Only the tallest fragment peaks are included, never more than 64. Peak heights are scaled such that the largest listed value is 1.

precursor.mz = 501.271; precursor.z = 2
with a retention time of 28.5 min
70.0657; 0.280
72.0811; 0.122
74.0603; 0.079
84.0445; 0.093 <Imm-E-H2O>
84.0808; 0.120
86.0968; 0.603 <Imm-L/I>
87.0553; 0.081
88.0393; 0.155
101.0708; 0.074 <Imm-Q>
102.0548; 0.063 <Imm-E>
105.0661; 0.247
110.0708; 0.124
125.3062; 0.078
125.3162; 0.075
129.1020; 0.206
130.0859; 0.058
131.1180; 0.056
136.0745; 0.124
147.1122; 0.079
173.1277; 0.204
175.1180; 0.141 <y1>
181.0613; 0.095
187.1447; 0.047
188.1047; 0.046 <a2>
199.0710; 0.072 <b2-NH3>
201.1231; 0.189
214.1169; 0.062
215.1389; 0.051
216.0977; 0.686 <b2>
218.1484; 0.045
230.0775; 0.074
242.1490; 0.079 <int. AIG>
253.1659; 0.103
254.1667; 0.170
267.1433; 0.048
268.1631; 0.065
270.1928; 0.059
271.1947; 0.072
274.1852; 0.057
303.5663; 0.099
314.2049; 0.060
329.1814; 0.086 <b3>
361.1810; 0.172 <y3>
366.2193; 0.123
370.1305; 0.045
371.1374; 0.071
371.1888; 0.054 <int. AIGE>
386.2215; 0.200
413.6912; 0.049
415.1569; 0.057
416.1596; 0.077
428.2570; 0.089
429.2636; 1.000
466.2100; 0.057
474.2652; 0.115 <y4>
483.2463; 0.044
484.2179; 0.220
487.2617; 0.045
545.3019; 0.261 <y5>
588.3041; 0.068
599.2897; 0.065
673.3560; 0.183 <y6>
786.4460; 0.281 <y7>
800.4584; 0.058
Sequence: SQLQAIGER [99%]
PTMs: none
Bond coverage: 6 of 8
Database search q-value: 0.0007
From protein: WASH complex subunit 1 (WASHC1, A7Z063)
Organism: Bos taurus
Measured neutral mass: 1000.527 Da
Residues whose order the peaks leave open: S1-Q2, G7-E8
Looks chimeric with: TVIVTPSQR, 2+, precursor 500.79. Ions: 201.1231 is b2, 314.2049 is b3, 487.2617 is y4, 588.3041 is y5, 800.4584 is y7

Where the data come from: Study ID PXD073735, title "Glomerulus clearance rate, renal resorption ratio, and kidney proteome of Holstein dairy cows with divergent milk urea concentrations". The sample material stems from Bos taurus. Experimental condition: strain: German Holstein; material: kidney cortex and medulla; medium: total mixed ration, 15% crude protein. Peptides were generated by digestion with trypsin. Acquisition was done on Q Exactive HF.